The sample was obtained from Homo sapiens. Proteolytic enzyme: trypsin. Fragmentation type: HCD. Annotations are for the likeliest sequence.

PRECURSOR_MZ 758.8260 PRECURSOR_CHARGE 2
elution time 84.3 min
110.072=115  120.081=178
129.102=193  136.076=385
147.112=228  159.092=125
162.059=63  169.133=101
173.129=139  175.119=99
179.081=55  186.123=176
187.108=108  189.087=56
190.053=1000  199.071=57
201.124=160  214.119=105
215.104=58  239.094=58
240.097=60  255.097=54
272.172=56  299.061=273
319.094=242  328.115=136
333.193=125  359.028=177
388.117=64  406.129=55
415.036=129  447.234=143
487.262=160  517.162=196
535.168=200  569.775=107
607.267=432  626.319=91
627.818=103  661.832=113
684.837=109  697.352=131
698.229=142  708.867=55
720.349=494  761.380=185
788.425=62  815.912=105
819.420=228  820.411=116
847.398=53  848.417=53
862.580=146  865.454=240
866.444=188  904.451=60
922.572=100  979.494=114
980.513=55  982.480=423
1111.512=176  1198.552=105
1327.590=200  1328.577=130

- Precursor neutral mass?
  The m/z less the proton mass (1.00728), all multiplied by 2, is 1515.637 Da.

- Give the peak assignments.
  m/z 147.11: y1
m/z 333.19: y2
m/z 447.23: y3
m/z 607.27: y4
m/z 720.35: y5
m/z 819.42: y6
m/z 982.48: y7
m/z 1111.51: y8
m/z 1198.55: y9
m/z 1327.59: y10
m/z 190.05: b1
m/z 319.09: b2
m/z 406.13: b3
m/z 535.17: b4
m/z 698.23: b5
m/z 129.10: y1-H2O
m/z 255.10: b2-CH4SO
m/z 388.12: b3-H2O
m/z 517.16: b4-H2O
m/z 162.06: a1
m/z 136.08: immonium Y
m/z 159.09: immonium W

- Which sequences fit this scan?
  [+42.0106]-M[+15.9949]ESEYVLC[+57.0215]NWK
Assignment confidence: 99%

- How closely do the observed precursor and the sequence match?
  The mass error is 0.0 ppm, as the calculated m/z is 758.8260.

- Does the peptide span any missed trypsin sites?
  There are none.

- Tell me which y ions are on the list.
  y1, y2, y3, y4, y5, y6, y7, y8, y9 and y10.